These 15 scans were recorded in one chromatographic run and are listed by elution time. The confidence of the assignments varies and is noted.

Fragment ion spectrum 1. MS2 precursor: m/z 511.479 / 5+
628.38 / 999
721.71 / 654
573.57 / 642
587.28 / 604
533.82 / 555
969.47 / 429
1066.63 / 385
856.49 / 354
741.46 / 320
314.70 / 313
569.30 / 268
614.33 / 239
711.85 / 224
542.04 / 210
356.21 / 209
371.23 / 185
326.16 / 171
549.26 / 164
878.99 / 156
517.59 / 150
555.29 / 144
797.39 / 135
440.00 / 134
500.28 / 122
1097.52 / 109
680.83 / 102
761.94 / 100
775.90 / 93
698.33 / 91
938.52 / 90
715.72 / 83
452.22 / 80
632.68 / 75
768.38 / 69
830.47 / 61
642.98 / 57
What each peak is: 628.38 = y5, 741.46 = y6, 371.23 = y6++, 856.49 = y7, 1066.63 = y9, 533.82 = y9++, 356.21 = y9+++, 761.94 = y13++, 830.47 = y14++, 878.99 = y15++, 721.71 = y19+++, 797.39 = b7, 938.52 = y16-H2O++
Potential peptides:
1. VYKGPDHPHEAQKPLDLPIRDK [high]
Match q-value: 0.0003

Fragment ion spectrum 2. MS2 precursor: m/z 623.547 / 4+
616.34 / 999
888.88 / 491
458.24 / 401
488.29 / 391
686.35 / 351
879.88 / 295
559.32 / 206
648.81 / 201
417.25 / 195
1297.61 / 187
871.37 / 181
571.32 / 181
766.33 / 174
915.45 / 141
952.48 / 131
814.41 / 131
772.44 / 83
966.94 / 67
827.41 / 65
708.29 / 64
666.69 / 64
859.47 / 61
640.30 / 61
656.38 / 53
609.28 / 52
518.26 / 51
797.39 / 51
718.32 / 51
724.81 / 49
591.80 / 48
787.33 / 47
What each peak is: 417.25 = y3, 488.29 = y4, 559.32 = y5, 616.34 = y6, 772.44 = y8, 859.47 = y9, 766.33 = b15++, 888.88 = b18++, 966.94 = b20++, 708.29 = b14-NH3++, 879.88 = b18-H2O++
Potential peptides:
1. ANEGNNVDTGHHGEVTSGVGAAIER [high]
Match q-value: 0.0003

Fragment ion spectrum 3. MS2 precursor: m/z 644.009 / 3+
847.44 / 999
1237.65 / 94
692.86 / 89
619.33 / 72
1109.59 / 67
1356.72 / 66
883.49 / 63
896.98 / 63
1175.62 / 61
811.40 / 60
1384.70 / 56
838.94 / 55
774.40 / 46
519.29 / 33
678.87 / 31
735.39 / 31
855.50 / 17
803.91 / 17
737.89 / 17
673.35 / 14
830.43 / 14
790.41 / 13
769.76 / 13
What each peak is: 811.40 = y6, 1175.62 = y10, 847.44 = y14++, 896.98 = y15++, 673.35 = b12++, 790.41 = y13-NH3++, 838.94 = y14-NH3++
Potential peptides:
1. HVPQHRPGPLPEQFYK [high]
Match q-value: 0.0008

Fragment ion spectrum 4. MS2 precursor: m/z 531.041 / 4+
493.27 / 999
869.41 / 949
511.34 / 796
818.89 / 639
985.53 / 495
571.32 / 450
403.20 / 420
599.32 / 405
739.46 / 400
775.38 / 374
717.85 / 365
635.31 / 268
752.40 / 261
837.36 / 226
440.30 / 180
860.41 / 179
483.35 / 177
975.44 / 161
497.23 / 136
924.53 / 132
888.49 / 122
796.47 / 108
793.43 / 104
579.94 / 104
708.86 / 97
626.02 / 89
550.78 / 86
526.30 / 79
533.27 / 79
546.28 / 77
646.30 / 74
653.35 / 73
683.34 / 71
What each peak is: 888.49 = y9, 985.53 = y10, 493.27 = y10++, 550.78 = y11++, 599.32 = y12++, 440.30 = b4, 511.34 = b5, 739.46 = b7, 796.47 = b8, 924.53 = b9, 683.34 = y14-NH3++
Potential peptides:
1. RLVAAIDGQPDPGGPTVKDSK [high]
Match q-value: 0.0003

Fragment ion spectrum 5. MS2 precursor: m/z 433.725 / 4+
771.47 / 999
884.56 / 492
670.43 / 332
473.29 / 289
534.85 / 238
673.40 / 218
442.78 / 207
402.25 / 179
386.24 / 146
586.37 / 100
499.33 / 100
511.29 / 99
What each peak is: no assignments
Potential peptides: no confident match

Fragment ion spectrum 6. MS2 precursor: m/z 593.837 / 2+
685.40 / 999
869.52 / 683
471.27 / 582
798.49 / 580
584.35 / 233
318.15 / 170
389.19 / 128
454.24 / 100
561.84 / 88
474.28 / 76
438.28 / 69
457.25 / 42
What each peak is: 471.27 = y4, 584.35 = y5, 685.40 = y6, 798.49 = y7, 869.52 = y8, 318.15 = b3, 389.19 = b4, 454.24 = y4-NH3, 561.84 = p-CH4SO++
Potential peptides:
1. LGM(+15.99)ALTIPQAR [very high]
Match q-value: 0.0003

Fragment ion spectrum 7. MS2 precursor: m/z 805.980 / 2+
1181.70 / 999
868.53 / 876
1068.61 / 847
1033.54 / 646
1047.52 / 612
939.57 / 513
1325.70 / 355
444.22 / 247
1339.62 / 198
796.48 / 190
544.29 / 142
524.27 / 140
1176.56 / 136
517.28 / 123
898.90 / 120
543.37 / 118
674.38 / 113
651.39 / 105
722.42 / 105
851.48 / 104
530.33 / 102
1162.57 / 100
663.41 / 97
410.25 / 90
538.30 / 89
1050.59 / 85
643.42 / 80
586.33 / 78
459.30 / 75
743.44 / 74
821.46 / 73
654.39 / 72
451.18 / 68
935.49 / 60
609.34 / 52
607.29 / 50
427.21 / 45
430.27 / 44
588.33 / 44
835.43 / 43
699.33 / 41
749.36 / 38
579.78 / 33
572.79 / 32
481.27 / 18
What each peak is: no assignments
Potential peptides: unknown

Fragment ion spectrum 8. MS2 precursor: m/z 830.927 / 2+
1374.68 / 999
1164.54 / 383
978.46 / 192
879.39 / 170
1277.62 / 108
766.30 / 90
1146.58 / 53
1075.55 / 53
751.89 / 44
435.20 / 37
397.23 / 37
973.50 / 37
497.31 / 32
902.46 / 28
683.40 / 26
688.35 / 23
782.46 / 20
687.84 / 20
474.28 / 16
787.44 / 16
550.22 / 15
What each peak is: 435.20 = y3, 550.22 = y4, 766.30 = y6, 879.39 = y7, 978.46 = y8, 1164.54 = y9, 1277.62 = y10, 1374.68 = y11, 687.84 = y11++, 751.89 = y12++, 497.31 = b5, 683.40 = b6, 782.46 = b7, 397.23 = internal PIW
Potential peptides:
1. TGKPIWVISEDMER [very high]
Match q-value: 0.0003

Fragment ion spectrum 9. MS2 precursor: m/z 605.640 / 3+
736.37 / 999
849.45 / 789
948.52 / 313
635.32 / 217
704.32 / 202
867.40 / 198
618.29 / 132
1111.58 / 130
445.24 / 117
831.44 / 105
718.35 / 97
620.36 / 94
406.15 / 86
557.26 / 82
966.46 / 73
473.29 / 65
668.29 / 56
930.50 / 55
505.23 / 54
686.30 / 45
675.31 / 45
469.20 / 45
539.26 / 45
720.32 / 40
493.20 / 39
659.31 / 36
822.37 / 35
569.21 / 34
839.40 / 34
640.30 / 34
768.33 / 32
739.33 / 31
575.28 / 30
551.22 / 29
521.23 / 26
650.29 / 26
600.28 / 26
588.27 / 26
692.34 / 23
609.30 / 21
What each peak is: no assignments
Potential peptides: not identified

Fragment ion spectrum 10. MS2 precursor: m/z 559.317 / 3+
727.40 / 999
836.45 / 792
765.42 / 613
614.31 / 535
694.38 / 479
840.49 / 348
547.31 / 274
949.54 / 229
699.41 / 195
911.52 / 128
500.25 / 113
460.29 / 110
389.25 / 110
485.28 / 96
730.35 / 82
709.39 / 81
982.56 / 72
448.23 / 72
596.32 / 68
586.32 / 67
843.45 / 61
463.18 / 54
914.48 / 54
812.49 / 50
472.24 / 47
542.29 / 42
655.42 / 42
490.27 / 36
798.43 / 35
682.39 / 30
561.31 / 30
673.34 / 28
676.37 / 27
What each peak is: 389.25 = y3, 460.29 = y4, 547.31 = y5, 694.38 = y6, 765.42 = y7, 836.45 = y8, 949.54 = y9, 485.28 = b5, 614.31 = b6, 727.40 = b7, 840.49 = b8, 911.52 = b9, 982.56 = b10, 676.37 = y6-H2O, 596.32 = b6-H2O, 709.39 = b7-H2O, 586.32 = a6, 699.41 = a7, 812.49 = a8
Potential peptides:
1. KVAADEILAAFSAIEK [high]
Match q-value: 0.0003

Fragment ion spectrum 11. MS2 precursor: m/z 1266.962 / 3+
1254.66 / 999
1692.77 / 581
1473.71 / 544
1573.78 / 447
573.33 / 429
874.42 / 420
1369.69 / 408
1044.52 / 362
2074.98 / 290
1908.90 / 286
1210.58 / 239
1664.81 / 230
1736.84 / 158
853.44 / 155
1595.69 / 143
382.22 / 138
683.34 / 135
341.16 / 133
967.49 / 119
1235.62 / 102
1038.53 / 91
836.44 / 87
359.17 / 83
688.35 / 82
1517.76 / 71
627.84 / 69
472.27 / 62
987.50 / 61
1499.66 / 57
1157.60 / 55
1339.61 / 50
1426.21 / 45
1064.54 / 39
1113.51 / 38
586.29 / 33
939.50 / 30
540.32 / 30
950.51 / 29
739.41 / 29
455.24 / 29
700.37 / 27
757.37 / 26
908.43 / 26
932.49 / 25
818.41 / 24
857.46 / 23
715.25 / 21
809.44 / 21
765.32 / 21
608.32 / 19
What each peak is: 573.33 = y5, 688.35 = y6, 874.42 = y8, 987.50 = y9, 1044.52 = y10, 1157.60 = y11, 1254.66 = y12, 627.84 = y12++, 1369.69 = y13, 1573.78 = y15, 1736.84 = y16, 1908.90 = y18, 1473.71 = y28++, 359.17 = b3, 739.41 = b7, 950.51 = b9, 2074.98 = y20-H2O, 341.16 = b3-H2O, 608.32 = b6-H2O, 836.44 = b8-NH3, 932.49 = b9-H2O, 1517.76 = b14-H2O, 586.29 = internal PPYLD, 683.34 = internal PPPYLD
Potential peptides:
1. ATWLPGLNPPPYLDGNLAGDYGFDPLGLGEDPESLK [high]
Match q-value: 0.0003

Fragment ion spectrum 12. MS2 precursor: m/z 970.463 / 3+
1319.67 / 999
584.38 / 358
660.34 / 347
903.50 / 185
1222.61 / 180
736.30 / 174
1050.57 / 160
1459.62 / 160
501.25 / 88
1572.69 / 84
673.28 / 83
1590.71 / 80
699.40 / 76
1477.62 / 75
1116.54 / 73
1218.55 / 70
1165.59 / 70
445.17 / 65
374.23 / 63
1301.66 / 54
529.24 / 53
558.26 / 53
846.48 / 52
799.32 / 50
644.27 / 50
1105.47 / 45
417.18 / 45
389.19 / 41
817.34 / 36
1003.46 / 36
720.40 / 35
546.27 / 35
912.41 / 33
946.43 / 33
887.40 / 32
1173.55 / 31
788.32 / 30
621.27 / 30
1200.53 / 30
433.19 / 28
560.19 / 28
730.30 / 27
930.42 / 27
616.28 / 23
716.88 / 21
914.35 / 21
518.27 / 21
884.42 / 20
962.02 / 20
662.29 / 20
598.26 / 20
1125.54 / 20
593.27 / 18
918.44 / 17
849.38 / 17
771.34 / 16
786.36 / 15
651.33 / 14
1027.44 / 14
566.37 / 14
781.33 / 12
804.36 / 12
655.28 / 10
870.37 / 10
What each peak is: no assignments
Potential peptides: unknown

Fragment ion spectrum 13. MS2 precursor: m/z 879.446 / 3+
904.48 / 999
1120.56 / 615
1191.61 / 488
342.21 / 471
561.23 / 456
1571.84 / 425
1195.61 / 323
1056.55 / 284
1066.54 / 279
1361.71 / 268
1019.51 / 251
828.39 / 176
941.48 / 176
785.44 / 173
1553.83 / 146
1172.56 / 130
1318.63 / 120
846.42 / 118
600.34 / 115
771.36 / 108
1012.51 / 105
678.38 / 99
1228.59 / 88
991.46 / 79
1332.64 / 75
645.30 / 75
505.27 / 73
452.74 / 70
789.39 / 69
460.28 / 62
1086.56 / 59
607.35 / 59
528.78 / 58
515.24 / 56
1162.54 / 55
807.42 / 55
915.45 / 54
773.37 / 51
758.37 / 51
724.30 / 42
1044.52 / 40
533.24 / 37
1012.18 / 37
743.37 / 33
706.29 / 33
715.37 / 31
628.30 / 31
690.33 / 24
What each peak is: no assignments
Potential peptides: none found

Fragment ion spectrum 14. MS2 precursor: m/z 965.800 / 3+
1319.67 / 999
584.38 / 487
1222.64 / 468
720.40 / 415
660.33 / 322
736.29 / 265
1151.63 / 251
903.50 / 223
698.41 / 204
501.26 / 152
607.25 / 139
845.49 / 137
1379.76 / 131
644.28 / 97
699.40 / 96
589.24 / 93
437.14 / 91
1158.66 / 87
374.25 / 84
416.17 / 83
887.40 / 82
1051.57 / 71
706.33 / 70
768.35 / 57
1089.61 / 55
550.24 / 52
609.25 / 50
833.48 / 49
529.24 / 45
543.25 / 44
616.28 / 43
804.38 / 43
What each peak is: no assignments
Potential peptides: no confident match

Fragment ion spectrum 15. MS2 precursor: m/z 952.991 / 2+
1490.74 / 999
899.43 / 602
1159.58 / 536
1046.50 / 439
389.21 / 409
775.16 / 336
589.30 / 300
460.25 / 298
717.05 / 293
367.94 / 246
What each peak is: 460.25 = y5, 589.30 = y6, 899.43 = y8, 1046.50 = y9, 1159.58 = y10, 1490.74 = y13
Potential peptides:
1. LAMVAM(+15.99)LIFYFEAGQGK [high]
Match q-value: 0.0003

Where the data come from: Organism of origin: Arabidopsis thaliana. Sample conditions: strain: Col-0; time: 2.5 weeks growth; medium: soil, 16 hour photoperiod. Protein digestion was performed with trypsin. Acquisition instrument: Q Exactive.